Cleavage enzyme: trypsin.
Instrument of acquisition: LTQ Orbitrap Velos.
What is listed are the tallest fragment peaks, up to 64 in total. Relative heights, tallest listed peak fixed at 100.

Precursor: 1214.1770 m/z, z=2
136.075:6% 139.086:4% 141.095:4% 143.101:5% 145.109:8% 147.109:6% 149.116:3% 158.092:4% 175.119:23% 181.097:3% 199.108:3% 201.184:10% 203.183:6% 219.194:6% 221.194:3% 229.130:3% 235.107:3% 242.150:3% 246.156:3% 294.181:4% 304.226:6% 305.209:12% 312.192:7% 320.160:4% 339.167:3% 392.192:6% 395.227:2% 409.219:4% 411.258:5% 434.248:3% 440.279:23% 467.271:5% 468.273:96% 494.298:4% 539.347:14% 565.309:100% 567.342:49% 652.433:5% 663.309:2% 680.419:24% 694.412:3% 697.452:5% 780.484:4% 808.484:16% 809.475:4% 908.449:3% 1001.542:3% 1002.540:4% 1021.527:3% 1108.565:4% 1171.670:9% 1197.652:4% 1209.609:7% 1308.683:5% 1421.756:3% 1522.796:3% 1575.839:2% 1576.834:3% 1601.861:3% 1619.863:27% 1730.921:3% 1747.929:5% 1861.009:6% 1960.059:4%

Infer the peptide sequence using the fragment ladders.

Neutral mass 2426.339 Da (precursor m/z 1214.1770, 2+).

y series (read from the C-terminus; start 19.018, water plus a proton):
y1 175.119: +156.101 = R
y2 246.156: +71.037 = A
y3 409.219: +163.063 = Y
y? 565.309: +156.090 = a gap (could be R, or G + V, in either order)
y? 908.449: +343.140 = a gap, left open
y? 1021.527: +113.078 = L/I
y? 1108.565: +87.038 = S
y? 1209.609: +101.044 = T
y? 1308.683: +99.074 = V
y? 1421.756: +113.073 = L/I
y? 1522.796: +101.040 = T
y? 1619.863: +97.067 = P
y? 1747.929: +128.066 = Q
y? 1861.009: +113.080 = L/I
y? 1960.059: +99.050 = V
Intact peptide (MH+) less the final y ion: 467.29 = Y with the terminal +304.21

Stepping through the b ions from the N-terminus, beginning from a proton (1.007):
b1 468.273: +467.266 = Y with the terminal +304.21
b2 567.342: +99.069 = V
b3 680.419: +113.077 = L/I
b4 808.484: +128.065 = Q

So far the sequence reads (itraq8)-YVLQPTLVTSL[343.140 Da][156.090 Da]YAR, with masses in place of the unread parts. Mass does not tell L from I, so L stands for either.

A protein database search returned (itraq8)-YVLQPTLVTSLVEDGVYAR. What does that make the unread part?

343.140: VED, 343.138 by calculation
156.090: GV, 156.090 by calculation
Whole peptide: calculated 2426.336 Da, measured 2426.339.

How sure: 99%
Fragment annotation:
  175.119 y1
  246.156 y2
  409.219 y3
  565.309 y5
  908.449 y8
  1021.527 y9
  1108.565 y10
  1209.609 y11
  1308.683 y12
  1421.756 y13
  1522.796 y14
  1619.863 y15
  1747.929 y16
  1861.009 y17
  1960.059 y18
  468.273 b1
  567.342 b2
  680.419 b3
  808.484 b4
  158.092 y1-NH3
  229.130 y2-NH3
  392.192 y3-NH3
  663.309 y6-NH3
  1601.861 y15-H2O
  1730.921 y16-NH3
  440.279 a1
  539.347 a2
  652.433 a3
  181.097 internal PT-H2O
  199.108 internal PT
  235.107 internal YA
  242.150 internal LQ
  294.181 internal PTL-H2O
  312.192 internal PTL
  320.160 internal GVY
  411.258 internal PTLV
  136.075 imm(Y)